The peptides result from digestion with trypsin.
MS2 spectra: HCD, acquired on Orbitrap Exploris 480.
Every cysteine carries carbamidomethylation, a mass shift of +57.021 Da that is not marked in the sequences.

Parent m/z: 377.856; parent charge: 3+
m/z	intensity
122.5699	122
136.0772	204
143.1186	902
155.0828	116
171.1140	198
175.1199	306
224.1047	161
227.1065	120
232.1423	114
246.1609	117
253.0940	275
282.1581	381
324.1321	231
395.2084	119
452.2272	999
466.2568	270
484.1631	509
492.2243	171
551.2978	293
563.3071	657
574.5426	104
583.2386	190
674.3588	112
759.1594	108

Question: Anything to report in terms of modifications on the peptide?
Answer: No reportable modification.

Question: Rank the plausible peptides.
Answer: GLDGPEPPHGR, 99%

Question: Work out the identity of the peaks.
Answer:
  143.1186 a2
  155.0828 int GP
  171.1140 b2
  175.1199 y1
  227.1065 int PE
  232.1423 y2
  282.1581 y5^2
  395.2084 y7^2
  466.2568 y4
  563.3071 y5

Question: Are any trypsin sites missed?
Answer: Zero missed sites.

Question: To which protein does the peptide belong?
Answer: RNA-binding protein-like protein (At4g28990, F4JM55), residues 178 to 188; it is shared, with other genes numbering 2.

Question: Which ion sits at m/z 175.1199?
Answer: m/z: 175.1199 | Ion: y1 | Description: the last residue (R), charge 1+

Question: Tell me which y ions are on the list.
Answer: y1, y2, y4, y5 and y7.